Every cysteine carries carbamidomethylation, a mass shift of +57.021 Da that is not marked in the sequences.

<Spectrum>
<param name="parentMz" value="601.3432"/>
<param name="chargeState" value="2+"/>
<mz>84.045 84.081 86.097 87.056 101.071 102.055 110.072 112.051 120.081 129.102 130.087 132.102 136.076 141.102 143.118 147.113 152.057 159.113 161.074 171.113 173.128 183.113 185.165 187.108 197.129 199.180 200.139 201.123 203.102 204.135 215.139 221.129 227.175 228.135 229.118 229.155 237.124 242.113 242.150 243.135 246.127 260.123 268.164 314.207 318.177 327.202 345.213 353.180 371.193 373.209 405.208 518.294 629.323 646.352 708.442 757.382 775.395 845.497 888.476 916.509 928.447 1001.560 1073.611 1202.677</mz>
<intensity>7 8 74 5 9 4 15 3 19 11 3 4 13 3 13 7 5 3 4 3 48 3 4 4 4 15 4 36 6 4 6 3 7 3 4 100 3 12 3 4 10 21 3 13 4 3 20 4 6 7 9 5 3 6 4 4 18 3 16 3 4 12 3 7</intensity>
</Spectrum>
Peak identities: 147.113: y1 +K, 204.135: y2 +G, 318.177: y3 +N, 405.208: y4 +S, 518.294: y5 +L, 646.352: y6 +Q, 775.395: y7 +E, 888.476: y8 +I, 1001.560: y9 +I, 201.123: b2 +SI, 314.207: b3 +I, 129.102: y1-H2O, 130.087: y1-NH3, 187.108: y2-NH3, 629.323: y6-NH3, 757.382: y7-H2O, 183.113: b2-H2O, 173.128: a2, 199.180: internal II-CO, 215.139: internal IE-CO, 227.175: internal II, 242.150: internal QL, 243.135: internal IE, 353.180: internal IEQ-H2O, 371.193: internal IEQ, 84.045: immonium E-H2O, 84.081: immonium K-NH3, 86.097: immonium L/I, 87.056: immonium N, 101.071: immonium Q, 102.055: immonium E
Rank 1: SIIIEQLSNGK
Confidence: 0.99
PTMs: none
Formula: C52H92N14O18
Explained intensity: 53%
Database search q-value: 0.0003
Species: Mus musculus
Precursor neutral mass: 1200.672 Da
Termini: one end was not made by the enzyme
Residues the ladder does not order: S1-I2

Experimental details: The sample analysed here came from Mus musculus. Recorded for this sample: strain: NOD; material: pancreatic islets. Peptides were produced with trypsin as the protease. The measurements were made on timsTOF. Note that fragments of known charge are reported as if singly charged.